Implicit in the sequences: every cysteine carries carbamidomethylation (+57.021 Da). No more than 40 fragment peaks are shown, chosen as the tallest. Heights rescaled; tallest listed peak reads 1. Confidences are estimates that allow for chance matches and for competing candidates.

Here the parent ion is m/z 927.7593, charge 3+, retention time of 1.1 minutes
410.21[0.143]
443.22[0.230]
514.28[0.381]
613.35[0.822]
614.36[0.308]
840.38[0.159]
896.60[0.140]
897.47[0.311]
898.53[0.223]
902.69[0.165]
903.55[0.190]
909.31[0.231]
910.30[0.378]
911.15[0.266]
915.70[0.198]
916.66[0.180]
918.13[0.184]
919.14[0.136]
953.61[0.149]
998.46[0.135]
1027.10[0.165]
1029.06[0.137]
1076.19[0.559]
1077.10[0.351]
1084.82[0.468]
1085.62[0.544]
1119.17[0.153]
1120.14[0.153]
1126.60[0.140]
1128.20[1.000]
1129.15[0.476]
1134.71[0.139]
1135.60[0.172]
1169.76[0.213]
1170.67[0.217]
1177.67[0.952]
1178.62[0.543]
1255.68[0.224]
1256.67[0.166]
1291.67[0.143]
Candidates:
#1 EAGGIVSDFTGGHNYM(+15.99)MTGNIVAGNPR: medium, 75%
#2 EAGGIVSDFTGGHNYMM(+15.99)TGNIVAGNPR: very low, 25%
Localization is not certain.
Neutral mass: 2780.256 Da
Peak labels for the first candidate:
| m/z | ion |
|---|---|
| 1128.20 | y21++ |
| 1177.67 | y22++ |
| 613.35 | y6 |
| 1084.82 | y20++ or b21++ |
| 514.28 | y5 |
| 897.47 | y9 |
| 443.22 | y4 |
| 1255.68 | b25++ |
| 898.53 | y9 M+1 |
| 1027.10 | y19++ |
| 840.38 | y8 |
| 1119.17 | y21-H2O++ |
| 953.61 | y18++ |
| 410.21 | b5-H2O |
| 1134.71 | b22++ |
| 998.46 | y10 |

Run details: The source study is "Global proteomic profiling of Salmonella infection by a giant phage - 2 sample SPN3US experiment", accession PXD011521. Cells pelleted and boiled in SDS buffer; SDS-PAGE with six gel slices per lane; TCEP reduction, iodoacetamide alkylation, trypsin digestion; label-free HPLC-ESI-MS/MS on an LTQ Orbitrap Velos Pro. The enzyme used for digestion was trypsin. Measurements were performed with LTQ Orbitrap Velos as the instrument. Fragments were measured at unit resolution, so match them within 0.5 m/z.